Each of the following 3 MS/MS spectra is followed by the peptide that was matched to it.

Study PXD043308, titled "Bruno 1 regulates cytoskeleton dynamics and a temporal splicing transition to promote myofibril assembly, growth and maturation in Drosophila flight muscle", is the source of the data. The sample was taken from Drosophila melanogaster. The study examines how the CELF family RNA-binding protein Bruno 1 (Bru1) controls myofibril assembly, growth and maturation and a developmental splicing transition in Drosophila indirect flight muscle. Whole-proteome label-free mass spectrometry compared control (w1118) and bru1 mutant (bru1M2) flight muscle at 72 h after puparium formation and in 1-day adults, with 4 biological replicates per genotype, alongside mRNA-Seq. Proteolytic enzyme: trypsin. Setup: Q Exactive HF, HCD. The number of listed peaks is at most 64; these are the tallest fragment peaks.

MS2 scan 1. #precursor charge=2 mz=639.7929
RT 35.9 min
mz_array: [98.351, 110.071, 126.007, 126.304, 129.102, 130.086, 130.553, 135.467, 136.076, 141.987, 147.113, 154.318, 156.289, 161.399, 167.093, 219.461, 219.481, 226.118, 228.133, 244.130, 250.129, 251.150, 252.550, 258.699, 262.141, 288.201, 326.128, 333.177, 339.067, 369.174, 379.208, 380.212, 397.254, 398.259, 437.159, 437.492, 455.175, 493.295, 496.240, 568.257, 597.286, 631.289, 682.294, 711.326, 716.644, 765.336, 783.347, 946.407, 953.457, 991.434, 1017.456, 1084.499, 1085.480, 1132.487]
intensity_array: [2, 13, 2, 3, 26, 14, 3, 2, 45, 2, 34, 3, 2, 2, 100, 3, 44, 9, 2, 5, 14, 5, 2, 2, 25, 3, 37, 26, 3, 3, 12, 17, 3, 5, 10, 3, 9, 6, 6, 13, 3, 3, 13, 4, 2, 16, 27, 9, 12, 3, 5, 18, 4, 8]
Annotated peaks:
  147.11 y1 +K
  262.14 y2 +D
  333.18 y3 +A
  496.24 y4 +Y
  597.29 y5 +T
  711.33 y6 +N
  953.46 y8 +EL
  1084.50 y9 +M
  326.13 b2 +H[+57.0215]M
  455.18 b3 +E
  568.26 b4 +L
  682.29 b5 +N
  783.35 b6 +T
  946.41 b7 +Y
  1017.46 b8 +A
  1132.49 b9 +D
  129.10 y1-H2O
  130.09 y1-NH3
  244.13 y2-H2O
  437.16 b3-H2O
  765.34 b6-H2O
  167.09 a1
  631.29 precursor-NH3^2
  228.13 int(LN)
  110.07 Imm-H
  136.08 Imm-Y
Possible peptides:
1) H[+57.0215]MELNTYADK | 85%
2) [+57.0215]-HMELNTYADK | 5%
The fragments leave the site open.
Calculated mass: 1277.5710 Da | Precursor error: +0.2 ppm | Intensity explained: 74% | Residues whose order the peaks leave open: none

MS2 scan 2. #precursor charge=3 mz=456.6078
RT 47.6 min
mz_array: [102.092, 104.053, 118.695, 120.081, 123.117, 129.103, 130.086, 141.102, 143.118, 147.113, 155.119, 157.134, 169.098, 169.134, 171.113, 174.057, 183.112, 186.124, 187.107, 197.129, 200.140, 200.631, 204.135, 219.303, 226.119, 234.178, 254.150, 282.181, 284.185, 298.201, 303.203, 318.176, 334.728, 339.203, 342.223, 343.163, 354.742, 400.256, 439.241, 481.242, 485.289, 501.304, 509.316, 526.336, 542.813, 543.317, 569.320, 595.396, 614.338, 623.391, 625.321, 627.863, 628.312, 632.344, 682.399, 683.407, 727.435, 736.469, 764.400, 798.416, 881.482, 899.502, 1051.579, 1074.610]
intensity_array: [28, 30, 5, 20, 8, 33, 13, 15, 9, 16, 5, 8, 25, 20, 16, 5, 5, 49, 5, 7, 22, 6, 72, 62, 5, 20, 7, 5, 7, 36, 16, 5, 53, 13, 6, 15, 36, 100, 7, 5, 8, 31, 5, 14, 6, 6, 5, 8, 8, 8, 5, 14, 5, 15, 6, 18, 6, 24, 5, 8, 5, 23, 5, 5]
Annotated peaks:
  147.11 y1 +K
  204.14 y2 +G
  303.20 y3 +V
  400.26 y4 +P
  200.63 y4^2
  501.30 y5 +T
  632.34 y6 +M
  899.50 y9 +GPL
  542.81 y10^2 +K[+57.0215]
  627.86 y12^2 +GL
  171.11 b2 +IG
  526.34 b5 +LK[+57.0215]G
  623.39 b6 +P
  736.47 b7 +L
  129.10 y1-H2O
  130.09 y1-NH3
  186.12 y2-H2O
  187.11 y2-NH3
  614.34 y6-H2O
  143.12 a2
  595.40 a6
  169.13 int(PV-CO)
  197.13 int(PV)
  254.15 int(PVG)
  104.05 Imm-M
  543.32 y10^2 isotope
Possible peptides:
1) IGLK[+57.0215]GPLMTPVGK | 90%
Calculated mass: 1366.8006 Da | Precursor error: +0.7 ppm | Intensity explained: 52% | Residues whose order the peaks leave open: none

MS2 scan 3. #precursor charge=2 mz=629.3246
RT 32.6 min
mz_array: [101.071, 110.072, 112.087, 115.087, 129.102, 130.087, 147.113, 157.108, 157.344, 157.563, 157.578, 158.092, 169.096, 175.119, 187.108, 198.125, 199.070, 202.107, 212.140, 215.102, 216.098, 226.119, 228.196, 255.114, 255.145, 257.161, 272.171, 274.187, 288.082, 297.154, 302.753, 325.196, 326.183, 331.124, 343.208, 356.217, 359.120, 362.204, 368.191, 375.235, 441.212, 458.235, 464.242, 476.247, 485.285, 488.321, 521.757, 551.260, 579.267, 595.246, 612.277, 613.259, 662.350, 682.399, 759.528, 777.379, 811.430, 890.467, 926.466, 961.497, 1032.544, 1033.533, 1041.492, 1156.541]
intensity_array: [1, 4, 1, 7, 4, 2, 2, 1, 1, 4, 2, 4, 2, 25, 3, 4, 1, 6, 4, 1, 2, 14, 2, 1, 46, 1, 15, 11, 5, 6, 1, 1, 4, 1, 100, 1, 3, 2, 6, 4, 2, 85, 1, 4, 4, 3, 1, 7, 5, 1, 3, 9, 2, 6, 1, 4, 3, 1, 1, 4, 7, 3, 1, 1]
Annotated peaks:
  147.11 y1 +K
  362.20 y3 +TN
  476.25 y4 +N
  662.35 y6 +SV
  777.38 y7 +D
  890.47 y8 +I
  961.50 y9 +A
  1032.54 y10 +A
  226.12 b2 +PQ
  297.15 b3 +A
  368.19 b4 +A
  129.10 y1-H2O
  130.09 y1-NH3
  458.24 y4-H2O
  198.13 a2
  101.07 Imm-Q
Possible peptides:
1) PQAAIDSVNTNK | 99%
Calculated mass: 1256.6361 Da | Precursor error: -1.1 ppm | Intensity explained: 31% | Residues whose order the peaks leave open: P1-Q2, S7-V8, T10-N11